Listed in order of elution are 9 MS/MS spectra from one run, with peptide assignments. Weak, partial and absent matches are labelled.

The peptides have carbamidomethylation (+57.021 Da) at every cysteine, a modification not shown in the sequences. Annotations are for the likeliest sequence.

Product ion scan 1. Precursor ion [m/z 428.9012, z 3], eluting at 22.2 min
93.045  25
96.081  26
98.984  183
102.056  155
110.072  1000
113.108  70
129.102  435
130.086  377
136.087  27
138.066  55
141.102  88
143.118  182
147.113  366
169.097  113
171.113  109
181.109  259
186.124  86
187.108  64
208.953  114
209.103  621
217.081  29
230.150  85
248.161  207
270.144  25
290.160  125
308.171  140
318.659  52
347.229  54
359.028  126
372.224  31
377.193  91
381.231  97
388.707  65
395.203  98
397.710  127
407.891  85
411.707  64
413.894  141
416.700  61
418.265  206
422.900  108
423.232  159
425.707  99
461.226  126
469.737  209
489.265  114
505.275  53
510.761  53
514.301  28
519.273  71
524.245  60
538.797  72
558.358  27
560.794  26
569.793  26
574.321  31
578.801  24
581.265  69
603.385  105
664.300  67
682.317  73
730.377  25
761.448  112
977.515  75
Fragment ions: none
Top hit: no peptide assigned
Observed mass: 1283.682 Da

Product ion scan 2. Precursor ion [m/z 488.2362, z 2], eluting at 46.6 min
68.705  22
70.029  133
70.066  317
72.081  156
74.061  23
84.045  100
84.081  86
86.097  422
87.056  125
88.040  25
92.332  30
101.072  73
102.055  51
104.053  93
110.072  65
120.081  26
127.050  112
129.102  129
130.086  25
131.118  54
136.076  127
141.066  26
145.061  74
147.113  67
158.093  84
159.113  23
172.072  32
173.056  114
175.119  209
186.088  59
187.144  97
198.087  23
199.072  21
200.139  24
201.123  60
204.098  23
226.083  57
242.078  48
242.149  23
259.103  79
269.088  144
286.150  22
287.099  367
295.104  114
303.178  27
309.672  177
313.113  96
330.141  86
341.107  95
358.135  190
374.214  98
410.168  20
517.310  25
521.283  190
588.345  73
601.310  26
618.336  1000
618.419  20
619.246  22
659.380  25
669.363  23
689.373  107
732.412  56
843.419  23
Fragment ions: none
Top hit: not identified
Observed mass: 974.458 Da

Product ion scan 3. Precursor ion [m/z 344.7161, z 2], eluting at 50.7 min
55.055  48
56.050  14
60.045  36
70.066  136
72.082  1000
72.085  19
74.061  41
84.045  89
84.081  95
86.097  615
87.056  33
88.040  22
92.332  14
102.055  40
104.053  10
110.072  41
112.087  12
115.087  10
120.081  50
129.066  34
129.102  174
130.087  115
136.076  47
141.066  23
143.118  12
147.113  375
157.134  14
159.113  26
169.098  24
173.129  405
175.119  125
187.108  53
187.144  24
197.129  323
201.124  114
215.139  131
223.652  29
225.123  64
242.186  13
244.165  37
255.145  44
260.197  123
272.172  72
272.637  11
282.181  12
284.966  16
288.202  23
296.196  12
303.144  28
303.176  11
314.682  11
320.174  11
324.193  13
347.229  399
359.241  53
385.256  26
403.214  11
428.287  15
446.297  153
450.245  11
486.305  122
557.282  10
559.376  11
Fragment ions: none
Top hit: none found
Observed mass: 687.418 Da

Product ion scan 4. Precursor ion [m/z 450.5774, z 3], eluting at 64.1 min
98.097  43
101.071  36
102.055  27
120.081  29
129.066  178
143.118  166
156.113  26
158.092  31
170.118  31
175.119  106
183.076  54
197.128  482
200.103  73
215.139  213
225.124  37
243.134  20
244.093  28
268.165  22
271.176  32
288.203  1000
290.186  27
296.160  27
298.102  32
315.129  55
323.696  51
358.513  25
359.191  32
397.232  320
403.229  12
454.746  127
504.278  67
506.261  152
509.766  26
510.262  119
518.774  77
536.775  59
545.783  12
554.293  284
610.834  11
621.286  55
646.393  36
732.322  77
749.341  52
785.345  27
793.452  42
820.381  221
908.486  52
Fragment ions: y1 +R (175.119) | y2 +L (288.203) | y4^2+ +YK (290.186) | y9^2+ (554.293) | y10^2+ +I (610.834) | b2 +EI (243.134) | y1-NH3 (158.092) | y2-NH3 (271.176) | y9-NH3^2+ (545.783) | b2-H2O (225.124) | b4-H2O (510.262) | a1 (102.055) | a2 (215.139) | int. GA-CO (101.071) | int. GA (129.066) | int. GAD (244.093)
Top hit: EIREGADYKLR
Estimated confidence: 65%
Could also be: something unlisted - 35%
Observed mass: 1348.710 Da

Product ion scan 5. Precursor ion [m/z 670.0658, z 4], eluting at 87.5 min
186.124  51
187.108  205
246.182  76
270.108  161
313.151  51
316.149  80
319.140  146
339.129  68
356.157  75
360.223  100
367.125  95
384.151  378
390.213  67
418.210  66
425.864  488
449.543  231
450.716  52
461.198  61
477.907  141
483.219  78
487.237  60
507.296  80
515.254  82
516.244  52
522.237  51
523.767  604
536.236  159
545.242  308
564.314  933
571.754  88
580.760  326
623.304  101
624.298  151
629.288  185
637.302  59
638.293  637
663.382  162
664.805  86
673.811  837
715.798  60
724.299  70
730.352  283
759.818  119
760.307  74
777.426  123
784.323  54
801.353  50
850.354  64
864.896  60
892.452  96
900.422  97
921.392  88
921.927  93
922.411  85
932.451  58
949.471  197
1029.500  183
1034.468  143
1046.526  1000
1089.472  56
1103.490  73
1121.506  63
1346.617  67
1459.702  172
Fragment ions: none
Top hit: no reliable match
Observed mass: 2676.234 Da

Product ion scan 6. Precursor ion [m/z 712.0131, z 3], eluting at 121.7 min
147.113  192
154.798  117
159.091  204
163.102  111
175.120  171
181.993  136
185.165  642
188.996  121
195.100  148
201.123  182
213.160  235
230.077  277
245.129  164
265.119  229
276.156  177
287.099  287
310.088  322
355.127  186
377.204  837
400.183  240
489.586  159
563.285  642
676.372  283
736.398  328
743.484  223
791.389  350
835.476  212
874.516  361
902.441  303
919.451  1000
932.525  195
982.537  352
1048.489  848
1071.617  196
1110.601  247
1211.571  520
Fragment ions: none
Top hit: no reliable match
Observed mass: 2133.017 Da

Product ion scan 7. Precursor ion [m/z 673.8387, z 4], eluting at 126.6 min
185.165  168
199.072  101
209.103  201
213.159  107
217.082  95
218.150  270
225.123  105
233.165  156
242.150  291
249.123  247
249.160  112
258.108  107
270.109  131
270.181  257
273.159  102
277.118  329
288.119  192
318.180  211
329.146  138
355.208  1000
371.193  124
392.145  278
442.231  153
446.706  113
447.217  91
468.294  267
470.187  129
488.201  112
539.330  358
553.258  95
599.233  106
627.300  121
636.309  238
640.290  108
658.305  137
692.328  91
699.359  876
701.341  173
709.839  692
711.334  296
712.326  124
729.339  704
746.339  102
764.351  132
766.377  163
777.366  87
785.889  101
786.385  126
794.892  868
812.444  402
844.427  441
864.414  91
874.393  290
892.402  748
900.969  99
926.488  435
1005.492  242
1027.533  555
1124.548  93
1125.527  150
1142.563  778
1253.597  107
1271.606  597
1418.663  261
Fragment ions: none
Top hit: unassigned
Observed mass: 2691.326 Da

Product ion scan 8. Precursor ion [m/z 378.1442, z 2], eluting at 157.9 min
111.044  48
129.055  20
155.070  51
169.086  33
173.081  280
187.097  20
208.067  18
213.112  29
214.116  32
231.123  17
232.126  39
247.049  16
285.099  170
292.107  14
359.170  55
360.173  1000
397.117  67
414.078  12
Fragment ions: none
Top hit: unidentified
Observed mass: 754.274 Da

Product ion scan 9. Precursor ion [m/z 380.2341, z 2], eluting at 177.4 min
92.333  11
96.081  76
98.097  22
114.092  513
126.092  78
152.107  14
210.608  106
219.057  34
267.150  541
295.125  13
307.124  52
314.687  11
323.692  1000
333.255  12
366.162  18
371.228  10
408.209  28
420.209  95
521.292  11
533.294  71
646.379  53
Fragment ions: none
Top hit: no reliable match
Observed mass: 758.454 Da

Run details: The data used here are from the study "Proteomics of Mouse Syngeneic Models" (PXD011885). The sample analysed here came from Mus musculus. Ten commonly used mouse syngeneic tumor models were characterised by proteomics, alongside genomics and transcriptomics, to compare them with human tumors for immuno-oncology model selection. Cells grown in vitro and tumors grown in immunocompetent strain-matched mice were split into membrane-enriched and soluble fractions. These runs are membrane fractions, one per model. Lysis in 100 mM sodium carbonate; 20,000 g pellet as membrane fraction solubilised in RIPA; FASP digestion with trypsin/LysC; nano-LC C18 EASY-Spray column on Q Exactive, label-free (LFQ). Sample details: strain: 4T1; tumor type: breast cancer; extract: membrane-enriched fraction. Protease used: trypsin. Setup: Q Exactive, HCD.